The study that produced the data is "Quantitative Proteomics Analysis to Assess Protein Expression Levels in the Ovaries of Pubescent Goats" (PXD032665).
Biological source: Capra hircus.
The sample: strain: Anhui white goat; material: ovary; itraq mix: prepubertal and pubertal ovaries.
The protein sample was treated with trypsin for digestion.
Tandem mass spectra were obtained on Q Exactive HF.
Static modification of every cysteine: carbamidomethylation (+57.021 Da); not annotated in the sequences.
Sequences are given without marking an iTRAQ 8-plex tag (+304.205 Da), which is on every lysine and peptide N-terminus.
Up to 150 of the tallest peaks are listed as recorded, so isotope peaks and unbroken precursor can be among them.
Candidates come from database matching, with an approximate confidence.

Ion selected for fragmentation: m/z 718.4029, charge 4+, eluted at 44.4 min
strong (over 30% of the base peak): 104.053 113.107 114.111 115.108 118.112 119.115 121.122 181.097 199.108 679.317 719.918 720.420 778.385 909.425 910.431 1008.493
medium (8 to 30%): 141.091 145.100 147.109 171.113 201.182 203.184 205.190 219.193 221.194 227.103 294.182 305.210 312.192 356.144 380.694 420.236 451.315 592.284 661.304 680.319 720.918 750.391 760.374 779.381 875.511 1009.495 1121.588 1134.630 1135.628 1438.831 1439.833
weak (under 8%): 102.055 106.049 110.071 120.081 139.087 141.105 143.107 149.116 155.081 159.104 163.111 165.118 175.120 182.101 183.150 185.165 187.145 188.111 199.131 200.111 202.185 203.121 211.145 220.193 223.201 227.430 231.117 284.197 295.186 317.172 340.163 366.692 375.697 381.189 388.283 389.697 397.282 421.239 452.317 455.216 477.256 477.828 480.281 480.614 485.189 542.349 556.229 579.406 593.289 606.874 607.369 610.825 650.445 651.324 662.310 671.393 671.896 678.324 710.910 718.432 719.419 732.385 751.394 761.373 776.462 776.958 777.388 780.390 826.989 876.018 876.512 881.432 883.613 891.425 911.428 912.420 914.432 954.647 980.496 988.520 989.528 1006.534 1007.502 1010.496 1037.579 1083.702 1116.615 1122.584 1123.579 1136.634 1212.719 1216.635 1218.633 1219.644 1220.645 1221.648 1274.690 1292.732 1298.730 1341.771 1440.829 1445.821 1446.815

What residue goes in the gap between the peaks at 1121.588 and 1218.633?
Here the gap is 97.045, a match for proline (P) with its residue mass of 97.053.

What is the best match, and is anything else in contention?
{"N[Deamidated]GDSVMVLPTIPEEEAKK": "99%"}

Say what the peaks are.
imm E at 102.055, imm M at 104.053, reporter at 113.107, reporter at 114.111, reporter at 115.108, reporter at 118.112, reporter at 119.115, reporter at 121.122, int PT-CO at 171.113, int PT-H2O at 181.097, int PT-H2O M+1 at 182.101, int LP-CO at 183.150, int PT at 199.108, int PT M+1 at 200.111, int VM-CO at 203.121, int LP at 211.145, int PE at 227.103, int VM at 231.117, int LPT-H2O at 294.182, int LPT-H2O M+1 at 295.186, cleaved tag at 305.210, int LPT at 312.192, int PEE at 356.144, b1 at 420.236, b1 M+1 at 421.239, y1 at 451.315, y1 M+1 at 452.317, b2 at 477.256, y3 2+ at 477.828, y7 3+ at 480.281, y7 3+ M+1 at 480.614, int PEEE at 485.189, y4 2+ at 542.349, b3 at 592.284, b3 M+1 at 593.289, y5 2+ at 606.874, a4 at 651.324, b4-H2O at 661.304, b4-H2O M+1 at 662.310, y6 2+ at 671.393, y6 2+ M+1 at 671.896, b4 at 679.317, b4 M+1 at 680.319, y7-H2O 2+ at 710.910, a5 at 750.391, a5 M+1 at 751.394, b5-H2O at 760.374, b5-H2O M+1 at 761.373, y8 2+ at 776.462, y8 2+ M+1 at 776.958, b5 at 778.385, b5 M+1 at 779.381, b5 M+2 at 780.390, y9 2+ at 826.989, y10 2+ at 875.511, y10 2+ M+1 at 876.018, y10 2+ M+2 at 876.512, a6 at 881.432, y2 at 883.613, b6-H2O at 891.425, b6 at 909.425, b6 M+1 at 910.431, b6 M+2 at 911.428, y3 at 954.647, a7 at 980.496, int PEEEAK at 988.520, int PEEEAK M+1 at 989.528, b7 at 1008.493, b7 M+1 at 1009.495, b7 M+2 at 1010.496, y4 at 1083.702, b8 at 1121.588, b8 M+1 at 1122.584, b8 M+2 at 1123.579, y5 at 1212.719, b9 at 1218.633, b9 M+1 at 1219.644, y6 at 1341.771, y7 at 1438.831, y7 M+1 at 1439.833, y7 M+2 at 1440.829

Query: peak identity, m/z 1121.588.
m/z: 1121.588 | Ion: b8 | Description: the first 8 residues (NGDSVMVL), charge 1+

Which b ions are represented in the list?
b1, b2, b3, b4, b5, b6, b7, b8 and b9.

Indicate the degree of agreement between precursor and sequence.
The deviation from the calculated m/z of 718.4041 is -1.7 ppm.

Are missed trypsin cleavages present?
Yes: after K17 (1 in all).